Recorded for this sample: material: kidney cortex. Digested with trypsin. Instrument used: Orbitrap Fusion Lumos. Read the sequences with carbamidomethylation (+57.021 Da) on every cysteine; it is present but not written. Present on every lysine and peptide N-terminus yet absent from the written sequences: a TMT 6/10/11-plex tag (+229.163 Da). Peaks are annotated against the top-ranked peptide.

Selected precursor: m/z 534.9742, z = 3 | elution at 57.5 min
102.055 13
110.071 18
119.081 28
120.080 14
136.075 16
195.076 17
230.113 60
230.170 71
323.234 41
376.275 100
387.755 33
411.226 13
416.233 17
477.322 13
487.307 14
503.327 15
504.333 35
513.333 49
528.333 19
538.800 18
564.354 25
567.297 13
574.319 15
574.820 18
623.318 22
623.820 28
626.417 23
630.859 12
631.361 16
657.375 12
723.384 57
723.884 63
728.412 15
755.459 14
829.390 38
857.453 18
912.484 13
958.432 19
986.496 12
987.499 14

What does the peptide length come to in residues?
Number of residues: 10.

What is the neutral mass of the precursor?
That works out to 1601.901 Da: (m/z − 1.00728) × 3.

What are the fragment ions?
376.275 -> y1, 230.170 -> intact tag, 504.333 -> y2, 857.453 -> b6, 728.412 -> b5, 987.499 -> b7 iso1, 487.307 -> y2-NH3, 102.055 -> imm(E), 986.496 -> b7, 657.375 -> b4

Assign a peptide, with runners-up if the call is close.
1) IQEGAEELQK, 99%

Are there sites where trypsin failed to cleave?
None.

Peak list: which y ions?
y1 and y2.

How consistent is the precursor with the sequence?
A theoretical m/z of 534.9750 puts the error at -1.4 ppm.

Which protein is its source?
ADP-ribosylation factor (A0ABI7ZT40), residues 110 to 119 (shared; other genes: 1).